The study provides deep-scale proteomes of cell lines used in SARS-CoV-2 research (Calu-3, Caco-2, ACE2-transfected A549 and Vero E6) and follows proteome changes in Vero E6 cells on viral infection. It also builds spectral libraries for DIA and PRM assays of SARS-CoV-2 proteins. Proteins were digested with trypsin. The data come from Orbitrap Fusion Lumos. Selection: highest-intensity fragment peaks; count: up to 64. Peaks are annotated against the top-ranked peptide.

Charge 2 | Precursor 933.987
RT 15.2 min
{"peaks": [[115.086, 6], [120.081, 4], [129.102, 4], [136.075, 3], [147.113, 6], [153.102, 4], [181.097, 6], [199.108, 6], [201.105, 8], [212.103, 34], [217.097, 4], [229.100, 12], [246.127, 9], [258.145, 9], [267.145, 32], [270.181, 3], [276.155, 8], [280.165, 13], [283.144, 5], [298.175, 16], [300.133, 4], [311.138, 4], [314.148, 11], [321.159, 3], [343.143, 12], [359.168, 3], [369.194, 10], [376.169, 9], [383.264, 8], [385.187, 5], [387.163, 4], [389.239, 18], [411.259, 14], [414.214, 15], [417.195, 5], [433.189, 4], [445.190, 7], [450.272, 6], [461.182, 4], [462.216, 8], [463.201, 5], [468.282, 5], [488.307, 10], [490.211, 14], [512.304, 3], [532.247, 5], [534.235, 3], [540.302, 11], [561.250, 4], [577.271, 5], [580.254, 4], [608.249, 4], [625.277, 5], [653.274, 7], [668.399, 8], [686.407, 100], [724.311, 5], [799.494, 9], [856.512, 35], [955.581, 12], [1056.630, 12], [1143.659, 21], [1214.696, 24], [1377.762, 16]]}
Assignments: 147.113 (y1 +K) | 276.155 (y2 +E) | 389.239 (y3 +L) | 488.307 (y4 +V) | 686.407 (y6 +PT) | 799.494 (y7 +L) | 856.512 (y8 +G) | 955.581 (y9 +V) | 1056.630 (y10 +T) | 1143.659 (y11 +S) | 1214.696 (y12 +A) | 1377.762 (y13 +Y) | 212.103 (b3 +GGP) | 343.143 (b4 +M) | 490.211 (b5 +F) | 653.274 (b6 +Y) | 724.311 (b7 +A) | 129.102 (y1-H2O) | 258.145 (y2-H2O) | 668.399 (y6-H2O) | 462.216 (a5) | 625.277 (a6) | 181.097 (int PT-H2O) | 199.108 (int PT) | 201.105 (int PM-CO) | 229.100 (int PM) | 270.181 (int VGL) | 280.165 (int PTV-H2O) | 283.144 (int FY-CO) | 298.175 (int PTV) | 311.138 (int FY) | 376.169 (int PMF) | 411.259 (int LPTV) | 433.189 (int GPMF) | 540.302 (int PTVLE) | 120.081 (immonium F) | 136.075 (immonium Y)
Best hit: GGPMFYASTVGLPTVLEK (confidence 99%)
Modifications: none
Chemical formula: C86H135N19O25S
Theoretical neutral mass: 1865.9597 Da
Explained intensity: 74%
Bond coverage: 14 of 17
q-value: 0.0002
Measured neutral mass: 1865.959 Da